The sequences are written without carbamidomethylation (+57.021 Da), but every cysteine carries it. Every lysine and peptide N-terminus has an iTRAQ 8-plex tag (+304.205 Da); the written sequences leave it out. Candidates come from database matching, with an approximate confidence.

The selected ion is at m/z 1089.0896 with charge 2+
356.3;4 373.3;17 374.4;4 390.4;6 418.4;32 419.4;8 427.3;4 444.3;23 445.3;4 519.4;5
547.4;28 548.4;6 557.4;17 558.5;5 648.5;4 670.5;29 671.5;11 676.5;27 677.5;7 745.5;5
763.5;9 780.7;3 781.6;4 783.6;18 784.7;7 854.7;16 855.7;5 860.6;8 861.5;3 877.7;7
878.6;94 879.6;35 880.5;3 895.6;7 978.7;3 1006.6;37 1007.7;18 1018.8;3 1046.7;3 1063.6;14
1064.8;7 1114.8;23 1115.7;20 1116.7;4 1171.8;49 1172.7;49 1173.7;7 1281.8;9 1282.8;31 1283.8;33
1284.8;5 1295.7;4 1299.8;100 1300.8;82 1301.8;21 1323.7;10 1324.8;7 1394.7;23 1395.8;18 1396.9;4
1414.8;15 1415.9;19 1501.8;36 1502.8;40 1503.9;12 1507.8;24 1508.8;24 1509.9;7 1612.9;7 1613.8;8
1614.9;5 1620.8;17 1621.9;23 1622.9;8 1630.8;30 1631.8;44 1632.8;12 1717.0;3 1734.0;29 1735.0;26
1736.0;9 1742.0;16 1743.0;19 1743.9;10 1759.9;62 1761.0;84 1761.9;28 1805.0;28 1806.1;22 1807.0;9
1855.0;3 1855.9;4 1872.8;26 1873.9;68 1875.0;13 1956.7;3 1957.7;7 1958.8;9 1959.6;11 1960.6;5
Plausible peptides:
- IEESDQGPYAIILAPTR [very strong]
Modifications: only the fixed ones
Elemental formula: C90[13C]7H157N24[15N]O31
Precursor mass error: -1.7 ppm
Cleavages seen: 13 of 16
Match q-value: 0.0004
Protein: Probable ATP-dependent RNA helicase DDX23 (Ddx23, A6KC96)
Protein positions: 461-477
Peak assignments: 356.3 [y_3-NH3], 373.3 [y_3], 374.4 [y_3 iso1], 390.4 [a_1], 418.4 [b_1], 419.4 [b_1 iso1], 427.3 [y_4-NH3], 444.3 [y_4], 445.3 [y_4 iso1], 519.4 [a_2], 547.4 [b_2], 548.4 [b_2 iso1], 557.4 [y_5], 558.5 [y_5 iso1], 648.5 [a_3], 670.5 [y_6], 671.5 [y_6 iso1], 676.5 [b_3], 677.5 [b_3 iso1], 745.5 [b_4-H2O], 763.5 [b_4], 783.6 [y_7], 784.7 [y_7 iso1], 854.7 [y_8], 855.7 [y_8 iso1], 860.6 [b_5-H2O], 861.5 [b_5-H2O iso1], 878.6 [b_5], 879.6 [b_5 iso1], 978.7 [a_6], 1006.6 [b_6], 1007.7 [b_6 iso1], 1046.7 [b_7-NH3], 1063.6 [b_7], 1064.8 [b_7 iso1], 1114.8 [y_10], 1115.7 [y_10 iso1], 1171.8 [y_11], 1281.8 [y_12-H2O], 1282.8 [y_12-NH3], 1295.7 [a_9], 1299.8 [y_12], 1300.8 [y_12 iso1], 1323.7 [b_9], 1324.8 [b_9 iso1], 1394.7 [b_10], 1395.8 [b_10 iso1], 1414.8 [y_13], 1501.8 [y_14], 1502.8 [y_14 iso1], 1507.8 [b_11], 1508.8 [b_11 iso1], 1612.9 [y_15-H2O], 1613.8 [y_15-NH3], 1614.9 [y_15-NH3 iso1], 1620.8 [b_12], 1630.8 [y_15], 1717.0 [b_13-NH3], 1734.0 [b_13], 1735.0 [b_13 iso1], 1742.0 [y_16-H2O], 1743.0 [y_16-NH3], 1743.9 [y_16-NH3 iso1], 1759.9 [y_16], 1761.0 [y_16 iso1], 1805.0 [b_14], 1806.1 [b_14 iso1]

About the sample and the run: Sample species: Rattus rattus. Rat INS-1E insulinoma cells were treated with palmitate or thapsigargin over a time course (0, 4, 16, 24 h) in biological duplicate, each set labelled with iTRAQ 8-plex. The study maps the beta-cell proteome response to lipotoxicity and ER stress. Sample details: material: INS-1E insulinoma cells; strain: INS-1E. Proteins were subjected to digestion with trypsin. Data were collected with CID fragmentation on LTQ Orbitrap Velos. Fragment tolerance: 0.5 m/z.